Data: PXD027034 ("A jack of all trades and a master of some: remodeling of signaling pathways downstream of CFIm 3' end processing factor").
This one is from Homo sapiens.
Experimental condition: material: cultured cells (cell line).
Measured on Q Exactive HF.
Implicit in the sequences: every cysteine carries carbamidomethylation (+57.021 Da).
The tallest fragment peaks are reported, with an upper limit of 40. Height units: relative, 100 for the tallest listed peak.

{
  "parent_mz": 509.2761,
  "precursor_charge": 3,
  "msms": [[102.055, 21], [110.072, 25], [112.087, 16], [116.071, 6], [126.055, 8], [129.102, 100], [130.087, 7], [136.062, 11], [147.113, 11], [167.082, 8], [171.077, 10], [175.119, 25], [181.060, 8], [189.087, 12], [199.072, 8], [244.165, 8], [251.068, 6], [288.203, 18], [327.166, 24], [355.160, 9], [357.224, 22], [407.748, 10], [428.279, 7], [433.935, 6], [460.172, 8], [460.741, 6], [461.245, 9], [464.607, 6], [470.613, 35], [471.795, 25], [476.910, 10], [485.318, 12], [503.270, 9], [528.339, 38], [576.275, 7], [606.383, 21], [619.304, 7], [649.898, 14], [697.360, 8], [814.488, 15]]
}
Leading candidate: ESGVLKSNKKS[+79.9663]LR
Certainty: almost certain, 98%
Modifications: phosphorylation on S11; Calculated mass: 1524.8025 Da; Source protein: Non-structural maintenance of chromosomes element 1 homolog (NSMCE1, Q8WV22); Residues: 250-262; Species: Homo sapiens; Order not shown by the fragments: E1-S11
Annotated peaks: 528.339: y9-H3PO4 2+, 175.119: y1, 471.795: y8-H3PO4 2+, 357.224: y3-H3PO4, 606.383: y11-H3PO4 2+, 102.055: a1, 288.203: y2, 112.087: imm R-NH3, 814.488: y7-H3PO4, 649.898: y12-H3PO4 2+, 189.087: a2, 485.318: y4-H3PO4, 407.748: y7-H3PO4 2+, 355.160: b4-H2O, 503.270: p-H2O 3+, 199.072: b2-H2O